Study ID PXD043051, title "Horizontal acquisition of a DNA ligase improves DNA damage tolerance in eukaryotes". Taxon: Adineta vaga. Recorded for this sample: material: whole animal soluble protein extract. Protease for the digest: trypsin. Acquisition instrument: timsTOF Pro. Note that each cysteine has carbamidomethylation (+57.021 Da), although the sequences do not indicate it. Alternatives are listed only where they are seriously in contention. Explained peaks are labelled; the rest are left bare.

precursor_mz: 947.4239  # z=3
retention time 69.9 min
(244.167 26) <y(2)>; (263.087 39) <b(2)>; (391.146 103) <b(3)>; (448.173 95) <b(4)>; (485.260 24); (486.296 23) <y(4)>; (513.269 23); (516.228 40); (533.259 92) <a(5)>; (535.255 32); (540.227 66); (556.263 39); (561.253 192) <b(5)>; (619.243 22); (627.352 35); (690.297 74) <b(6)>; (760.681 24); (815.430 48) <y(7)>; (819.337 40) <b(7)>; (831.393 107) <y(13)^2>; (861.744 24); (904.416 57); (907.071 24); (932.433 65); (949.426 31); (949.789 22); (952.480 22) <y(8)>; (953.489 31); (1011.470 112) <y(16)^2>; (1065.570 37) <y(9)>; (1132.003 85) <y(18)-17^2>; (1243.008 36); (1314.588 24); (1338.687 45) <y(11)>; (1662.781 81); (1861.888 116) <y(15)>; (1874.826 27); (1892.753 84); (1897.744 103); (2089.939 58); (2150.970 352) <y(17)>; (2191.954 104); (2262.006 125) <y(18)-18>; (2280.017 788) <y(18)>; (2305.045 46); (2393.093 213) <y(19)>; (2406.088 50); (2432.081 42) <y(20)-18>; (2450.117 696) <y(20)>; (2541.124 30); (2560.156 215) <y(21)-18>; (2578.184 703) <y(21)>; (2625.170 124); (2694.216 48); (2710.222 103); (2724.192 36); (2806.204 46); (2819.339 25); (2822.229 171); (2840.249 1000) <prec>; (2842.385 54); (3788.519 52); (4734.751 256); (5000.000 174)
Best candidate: MMQGIEECSICYCILHTNNELPK, confident
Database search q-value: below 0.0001; Observed mass: 2839.250 Da; Order not shown by the fragments: S9-I10, C11-Y12, C13-I14, T17-N19, E20-L21, P22-K23